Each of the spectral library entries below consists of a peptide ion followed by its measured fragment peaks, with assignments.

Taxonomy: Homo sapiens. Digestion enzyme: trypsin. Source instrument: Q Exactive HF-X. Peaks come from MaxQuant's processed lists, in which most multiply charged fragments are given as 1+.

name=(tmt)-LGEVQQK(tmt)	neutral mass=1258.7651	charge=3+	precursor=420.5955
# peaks
[101.0711, 0.13] <Imm-Q>
[102.0551, 0.07] <Imm-E>
[110.0715, 0.18]
[112.0871, 0.02]
[116.0708, 0.01]
[120.0810, 0.23]
[136.0760, 0.12]
[141.1024, 0.02]
[148.9899, 0.11]
[150.9856, 0.07]
[155.1182, 0.02]
[155.1263, 0.02]
[156.1229, 0.02]
[157.1259, 0.05]
[158.0927, 0.03]
[158.1365, 0.02]
[168.9961, 0.02]
[169.0976, 0.02]
[173.1289, 0.03]
[173.1499, 0.04]
[175.1194, 0.15]
[175.1568, 0.02]
[176.1598, 0.02]
[183.1132, 0.05]
[184.0763, 0.02]
[186.1533, 0.03]
[188.1601, 0.03]
[189.0214, 0.03]
[193.6397, 0.02]
[201.1239, 0.02]
[204.1388, 0.04]
[205.0164, 0.02]
[207.0321, 0.08]
[212.1034, 0.01]
[215.2377, 0.05]
[220.0974, 0.02]
[223.6523, 0.02]
[229.1674, 0.03]
[230.1709, 1.00] <tag ion>
[235.1083, 0.05]
[236.0134, 0.02]
[240.0986, 0.02]
[243.6663, 0.02]
[244.1583, 0.03] <y2-NH3 2+>
[247.1978, 0.02]
[248.1815, 0.05]
[249.9931, 0.02]
[259.0298, 0.07]
[261.9930, 0.35]
[273.0091, 0.06]
[289.9884, 0.12]
[291.0196, 0.05]
[295.0146, 0.06]
[305.0352, 0.10]
[307.0145, 0.14]
[307.9984, 0.06]
[315.2598, 0.05] <a1>
[319.0145, 0.08]
[330.2710, 0.07]
[343.2543, 0.12] <b1>
[358.2295, 0.02]
[369.2458, 0.03]
[374.2248, 0.02]
[376.2766, 0.44] <y1>
[386.2600, 0.03]
[400.2768, 0.23] <b2>
[417.3031, 0.03]
[427.2878, 0.17]
[439.2313, 0.09]
[445.2984, 0.16]
[468.0529, 0.02]
[477.3244, 0.02]
[486.3279, 0.02] <y2-H2O>
[487.3089, 0.23] <y2-NH3>
[489.3610, 0.02]
[502.3279, 0.03]
[504.3354, 0.21] <y2>
[517.3188, 0.02]
[529.3195, 0.76] <b3>
[551.3283, 0.07]
[582.3827, 0.06]
[586.2993, 0.04]
[587.3030, 0.05]
[598.3403, 0.05]
[600.3932, 0.07] <a4>
[608.3736, 0.01]
[615.3679, 0.13] <y3-NH3>
[628.3883, 0.11] <b4>
[632.3931, 0.02] <y3>
[645.4147, 0.02]
[701.3259, 0.03]
[702.3298, 0.04]
[756.4478, 0.02] <b5>
[775.4023, 0.02]
[811.5204, 0.02]
[840.5051, 0.09]
[1770.0917, 0.03]
[1784.0981, 0.02]
[1787.1187, 0.03]
[1789.1147, 0.03]
END
Assignment confidence: 98%